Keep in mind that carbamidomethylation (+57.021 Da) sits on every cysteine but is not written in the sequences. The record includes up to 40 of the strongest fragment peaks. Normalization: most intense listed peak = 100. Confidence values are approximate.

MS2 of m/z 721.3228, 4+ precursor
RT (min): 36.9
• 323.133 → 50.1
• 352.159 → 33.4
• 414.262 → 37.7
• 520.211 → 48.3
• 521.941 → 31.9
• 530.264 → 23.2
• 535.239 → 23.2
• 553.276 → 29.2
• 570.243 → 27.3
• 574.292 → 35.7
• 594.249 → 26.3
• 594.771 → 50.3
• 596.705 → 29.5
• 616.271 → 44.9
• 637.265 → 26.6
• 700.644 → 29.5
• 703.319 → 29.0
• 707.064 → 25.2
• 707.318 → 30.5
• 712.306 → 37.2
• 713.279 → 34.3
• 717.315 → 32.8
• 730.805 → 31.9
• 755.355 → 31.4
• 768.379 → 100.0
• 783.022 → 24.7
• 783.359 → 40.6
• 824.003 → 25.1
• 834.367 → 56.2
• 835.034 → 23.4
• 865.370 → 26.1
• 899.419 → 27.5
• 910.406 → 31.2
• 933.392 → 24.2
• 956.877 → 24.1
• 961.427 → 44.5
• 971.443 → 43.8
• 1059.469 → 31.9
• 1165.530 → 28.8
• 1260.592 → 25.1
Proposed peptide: GPN(-17.03)GASAGVAAQHSQCFAAWYGHCPGLK
ID confidence: very weak
Other candidates: -
What each peak is:
768.379: y7
594.771: b14++
520.211: b7-H2O
574.292: y5
1059.469: y18++

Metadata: Sample details: organism: Macaca fascicularis; material: sperm. Digestion of the proteins employed trypsin. The instrument used was timsTOF Pro.